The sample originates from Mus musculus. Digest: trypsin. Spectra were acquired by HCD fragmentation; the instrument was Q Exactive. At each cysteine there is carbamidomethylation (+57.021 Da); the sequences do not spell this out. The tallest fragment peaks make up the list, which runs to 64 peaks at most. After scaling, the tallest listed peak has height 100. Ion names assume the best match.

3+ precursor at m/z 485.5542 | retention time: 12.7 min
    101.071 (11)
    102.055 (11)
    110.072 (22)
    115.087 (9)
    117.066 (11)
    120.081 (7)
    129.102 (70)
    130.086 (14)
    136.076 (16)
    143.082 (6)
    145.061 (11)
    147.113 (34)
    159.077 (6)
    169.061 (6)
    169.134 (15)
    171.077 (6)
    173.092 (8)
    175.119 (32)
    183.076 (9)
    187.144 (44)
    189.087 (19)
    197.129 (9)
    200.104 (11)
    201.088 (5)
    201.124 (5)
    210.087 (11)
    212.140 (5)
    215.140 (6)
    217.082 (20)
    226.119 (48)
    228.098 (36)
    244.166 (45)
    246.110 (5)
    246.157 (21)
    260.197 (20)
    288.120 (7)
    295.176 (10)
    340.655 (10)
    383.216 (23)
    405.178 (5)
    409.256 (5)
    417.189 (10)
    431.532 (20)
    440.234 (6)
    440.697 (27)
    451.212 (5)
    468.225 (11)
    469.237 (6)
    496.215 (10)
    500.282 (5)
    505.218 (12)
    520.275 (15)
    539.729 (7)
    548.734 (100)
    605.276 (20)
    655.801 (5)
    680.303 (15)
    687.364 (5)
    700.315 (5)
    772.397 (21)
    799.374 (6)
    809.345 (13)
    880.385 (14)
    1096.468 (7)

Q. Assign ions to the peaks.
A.
175.12 y1+
246.16 y2+
383.22 y3+
520.28 y4+
680.30 y5+
340.66 y5++
809.35 y6+
405.18 y6++
880.39 y7+
440.70 y7++
505.22 y8++
1096.47 y9+
548.73 y9++
605.28 y10++
655.80 y11++
145.06 b2+
246.11 b3+
496.22 y8-H2O++
539.73 y9-H2O++
228.10 b3-H2O+
117.07 a2+
171.08 internal-ST-H2O
173.09 internal-EA-CO
183.08 internal-EA-H2O
187.14 internal-TI-CO
189.09 internal-ST
197.13 internal-TI-H2O
201.09 internal-EA
201.12 internal-IS
215.14 internal-TI
217.08 internal-SE
288.12 internal-SEA
102.06 imm E
110.07 imm H

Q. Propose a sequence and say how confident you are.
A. GSTISEAECHHAR
Estimated probability: 99%
Other candidates: none

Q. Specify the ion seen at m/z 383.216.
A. It is y3+ at m/z 383.216: the last 3 residues (HAR), charge 1+.

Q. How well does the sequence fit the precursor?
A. Referenced to the computed m/z of 485.5529, the error is +2.7 ppm.

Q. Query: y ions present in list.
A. y1, y2, y3, y4, y5, y6, y7, y8, y9, y10 and y11.